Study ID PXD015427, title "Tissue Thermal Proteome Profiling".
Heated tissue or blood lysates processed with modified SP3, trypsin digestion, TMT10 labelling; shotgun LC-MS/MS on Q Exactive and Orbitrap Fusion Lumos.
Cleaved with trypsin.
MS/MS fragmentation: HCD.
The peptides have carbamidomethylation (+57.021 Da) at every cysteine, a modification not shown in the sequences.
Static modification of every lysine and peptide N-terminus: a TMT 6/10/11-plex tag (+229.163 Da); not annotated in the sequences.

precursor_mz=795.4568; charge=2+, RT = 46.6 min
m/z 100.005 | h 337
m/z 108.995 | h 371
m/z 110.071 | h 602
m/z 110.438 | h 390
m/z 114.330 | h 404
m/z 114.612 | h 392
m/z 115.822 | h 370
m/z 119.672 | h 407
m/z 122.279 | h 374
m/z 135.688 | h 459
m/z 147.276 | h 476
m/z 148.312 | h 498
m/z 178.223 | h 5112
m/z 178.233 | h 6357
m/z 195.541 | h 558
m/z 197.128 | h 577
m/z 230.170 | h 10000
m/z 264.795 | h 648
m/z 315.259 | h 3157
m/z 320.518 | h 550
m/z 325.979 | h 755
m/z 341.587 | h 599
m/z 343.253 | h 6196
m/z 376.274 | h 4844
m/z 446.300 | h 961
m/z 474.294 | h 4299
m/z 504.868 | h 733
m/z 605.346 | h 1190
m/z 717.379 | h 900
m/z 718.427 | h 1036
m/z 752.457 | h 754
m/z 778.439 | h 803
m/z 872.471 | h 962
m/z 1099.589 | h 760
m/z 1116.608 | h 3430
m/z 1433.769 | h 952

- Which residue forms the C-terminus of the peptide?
  K, that is, lysine.

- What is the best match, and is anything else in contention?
  LMPVSDINDK
Conf.: good

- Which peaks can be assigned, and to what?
  230.170 whole tag
343.253 b1
376.274 y1
474.294 b2
1116.608 y8
315.259 a1
605.346 y3
718.427 y4
872.471 b6
446.300 a2
1099.589 b8
197.128 int(PV)

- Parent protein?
  Amidophosphoribosyltransferase (Ppat, P35433), residues 211 to 220.